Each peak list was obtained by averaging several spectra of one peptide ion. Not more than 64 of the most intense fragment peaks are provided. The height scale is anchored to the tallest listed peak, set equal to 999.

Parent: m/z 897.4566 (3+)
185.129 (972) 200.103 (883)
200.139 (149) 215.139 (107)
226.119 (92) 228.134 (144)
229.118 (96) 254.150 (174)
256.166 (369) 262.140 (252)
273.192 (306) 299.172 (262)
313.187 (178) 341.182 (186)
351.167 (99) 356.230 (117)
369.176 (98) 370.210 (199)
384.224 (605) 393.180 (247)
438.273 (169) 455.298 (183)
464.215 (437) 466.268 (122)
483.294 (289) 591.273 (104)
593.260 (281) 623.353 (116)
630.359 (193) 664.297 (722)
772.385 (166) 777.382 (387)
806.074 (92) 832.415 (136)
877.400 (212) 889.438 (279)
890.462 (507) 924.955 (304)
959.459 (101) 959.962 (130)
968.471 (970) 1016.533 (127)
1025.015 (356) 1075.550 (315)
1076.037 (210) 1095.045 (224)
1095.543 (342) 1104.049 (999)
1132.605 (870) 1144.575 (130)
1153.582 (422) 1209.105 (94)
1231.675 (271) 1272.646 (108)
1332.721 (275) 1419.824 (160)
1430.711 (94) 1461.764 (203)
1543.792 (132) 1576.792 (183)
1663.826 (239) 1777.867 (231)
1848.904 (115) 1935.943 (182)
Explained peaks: 185.13 is b2; 256.17 is b3; 262.14 is y2; 299.17 is internal-AQV; 313.19 is internal-IAQ; 356.23 is a4; 384.22 is b4; 393.18 is y3; 455.30 is a5; 464.22 is y4; 466.27 is b5-NH3; 483.29 is b5; 593.26 is y5; 623.35 is b7-H2O; 664.30 is y6; 777.38 is y7; 890.46 is y8; 959.96 is y18-H2O++; 1076.04 is y20++; 1209.11 is y23-H2O++
Peptide candidates: {"AIAQVGTISANSDETVGK[Carboxymethyl]LIAEAMDK": "99%"}
Chemical formula: C113H192N30O43S
Calculated monoisotopic mass: 2689.3480 Da
Intensity explained: 37%

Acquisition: Sample from Escherichia coli. Fragmentation = HCD.